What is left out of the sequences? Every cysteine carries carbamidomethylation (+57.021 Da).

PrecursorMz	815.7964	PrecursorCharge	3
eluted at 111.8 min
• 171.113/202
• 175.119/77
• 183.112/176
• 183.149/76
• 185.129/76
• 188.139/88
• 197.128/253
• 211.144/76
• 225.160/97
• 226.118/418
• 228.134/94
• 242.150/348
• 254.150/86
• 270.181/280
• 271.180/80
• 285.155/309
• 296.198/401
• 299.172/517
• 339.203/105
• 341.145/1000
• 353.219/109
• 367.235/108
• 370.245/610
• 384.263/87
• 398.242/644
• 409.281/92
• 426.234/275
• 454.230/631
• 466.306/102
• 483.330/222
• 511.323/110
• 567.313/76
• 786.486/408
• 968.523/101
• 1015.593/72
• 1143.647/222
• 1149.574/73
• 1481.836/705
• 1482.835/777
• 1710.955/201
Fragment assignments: y7 (786.49) | y10 (1143.65) | y13 (1481.84) | b3 (242.15) | b4 (299.17) | b5 (398.24) | b6 (511.32) | a4 (271.18) | a5 (370.25) | a6 (483.33) | internal LGV (270.18) | internal LPQ (339.20) | internal PQD (341.15) | internal GVLP (367.24) | internal LPQD (454.23) | y13 isotope (1482.84)
Ranking: {"GALGVLPQDLPLQELDAAIREVK": 0.90}
PTMs: none; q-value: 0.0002; Neutral mass: 2444.367 Da; Residues whose order the peaks leave open: G1-L3, P7-L10, P11-Q13, E14-D16, A17-K23

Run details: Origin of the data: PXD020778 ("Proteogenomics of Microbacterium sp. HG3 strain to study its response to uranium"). Species sampled: Microbacterium sp. Recorded for this sample: strain: HG3. Digestion: trypsin. Note that the instrument was Q Exactive HF.